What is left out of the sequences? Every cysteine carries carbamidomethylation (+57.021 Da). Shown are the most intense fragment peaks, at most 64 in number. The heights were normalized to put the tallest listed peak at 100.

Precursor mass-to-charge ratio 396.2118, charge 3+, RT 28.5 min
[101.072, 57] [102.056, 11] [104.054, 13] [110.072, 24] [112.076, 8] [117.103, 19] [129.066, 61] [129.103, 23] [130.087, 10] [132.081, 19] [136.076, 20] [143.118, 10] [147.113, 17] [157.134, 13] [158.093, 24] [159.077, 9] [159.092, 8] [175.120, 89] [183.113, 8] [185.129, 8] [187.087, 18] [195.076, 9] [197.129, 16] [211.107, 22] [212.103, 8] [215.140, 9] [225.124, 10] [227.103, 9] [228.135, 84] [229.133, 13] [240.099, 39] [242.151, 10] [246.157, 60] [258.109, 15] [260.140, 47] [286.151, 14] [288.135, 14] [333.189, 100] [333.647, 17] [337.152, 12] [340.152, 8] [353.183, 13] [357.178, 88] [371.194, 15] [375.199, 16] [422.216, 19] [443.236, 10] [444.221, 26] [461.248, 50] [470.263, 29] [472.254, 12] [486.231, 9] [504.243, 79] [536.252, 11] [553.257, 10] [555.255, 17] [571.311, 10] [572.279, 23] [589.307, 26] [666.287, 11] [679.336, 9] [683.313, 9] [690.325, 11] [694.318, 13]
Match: VQELQQQSAR (0.99)
Modified residues: none
Theoretical neutral mass: 1185.6102 Da
Precursor error: +2.8 ppm
Intensity explained: 56%
Protein: Myosin-14 (MYH14, Q7Z406)
Position in protein: 881-890
Precursor neutral mass: 1185.614 Da
Order taken from the database: V1-Q2
Peak annotations:
ion	m/z
y3	333.189
y1	175.120
b3	357.178
b2	228.135
y2	246.157
Imm-Q	101.072
y4	461.248
int(QE-H2O)	240.099
b4	470.263
y5	589.307
y4-NH3	444.221
y1-NH3	158.093
y5-NH3	572.279
b2-NH3	211.107
int(QEL)	371.194
int(QE)	258.109
y5-H2O^2	286.151
int(QEL-H2O)	353.183
y2-NH3	229.133
Imm-E	102.056
y4-H2O	443.236
int(LQ)	242.151
int(SA)	159.077
b3-NH3	340.152

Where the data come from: The biological material was derived from Homo sapiens. The proteins underwent trypsin digestion. Fragmentation was done with HCD.